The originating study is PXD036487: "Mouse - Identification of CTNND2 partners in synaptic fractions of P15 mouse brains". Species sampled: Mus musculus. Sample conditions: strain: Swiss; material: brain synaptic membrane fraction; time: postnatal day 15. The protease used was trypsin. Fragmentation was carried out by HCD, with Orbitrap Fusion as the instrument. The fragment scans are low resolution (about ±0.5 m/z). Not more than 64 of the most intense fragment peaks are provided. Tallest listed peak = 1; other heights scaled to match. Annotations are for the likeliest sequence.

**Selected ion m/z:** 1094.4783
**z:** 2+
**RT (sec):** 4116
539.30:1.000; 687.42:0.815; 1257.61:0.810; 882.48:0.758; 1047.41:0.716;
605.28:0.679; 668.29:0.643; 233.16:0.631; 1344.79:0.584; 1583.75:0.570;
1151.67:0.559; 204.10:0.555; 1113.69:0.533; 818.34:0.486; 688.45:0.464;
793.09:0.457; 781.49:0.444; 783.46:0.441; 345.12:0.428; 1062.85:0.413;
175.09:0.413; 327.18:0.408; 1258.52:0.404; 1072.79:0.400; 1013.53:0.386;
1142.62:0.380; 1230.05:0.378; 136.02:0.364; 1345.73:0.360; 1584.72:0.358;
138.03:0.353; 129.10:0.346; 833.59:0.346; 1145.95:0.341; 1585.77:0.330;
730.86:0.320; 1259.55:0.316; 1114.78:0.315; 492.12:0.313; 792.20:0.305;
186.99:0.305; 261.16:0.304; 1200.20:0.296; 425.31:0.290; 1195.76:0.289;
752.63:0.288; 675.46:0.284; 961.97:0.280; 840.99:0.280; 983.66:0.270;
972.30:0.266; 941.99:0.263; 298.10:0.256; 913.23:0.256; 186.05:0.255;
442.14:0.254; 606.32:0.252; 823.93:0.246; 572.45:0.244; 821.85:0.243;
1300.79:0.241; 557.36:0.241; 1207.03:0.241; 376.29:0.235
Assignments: 175.09: y1 +R | 425.31: y3 +SY | 539.30: y5 +GG | 668.29: y6 +E | 781.49: y7 +L | 882.48: y8 +T | 1013.53: y9 +M | 1142.62: y10 +E | 1257.61: y11 +D | 1583.75: y14 +PTQ | 261.16: b2 +IF | 376.29: b3 +D | 605.28: b5 +ND | 840.99: y15-18(2+) | 233.16: a2 | 136.02: imm Y | 606.32: b5 M+1 | 1258.52: y11 M+1 | 1584.72: y14 M+1
Best candidate: IFDNDPTQDEMTLEGGSYR
Estimated probability: 0.99
Elemental formula: C92H138N24O36S
Precursor mass error: -0.3 ppm
Intensity explained: 36%
Bonds covered: 12 of 18
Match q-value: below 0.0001
Precursor neutral mass: 2186.942 Da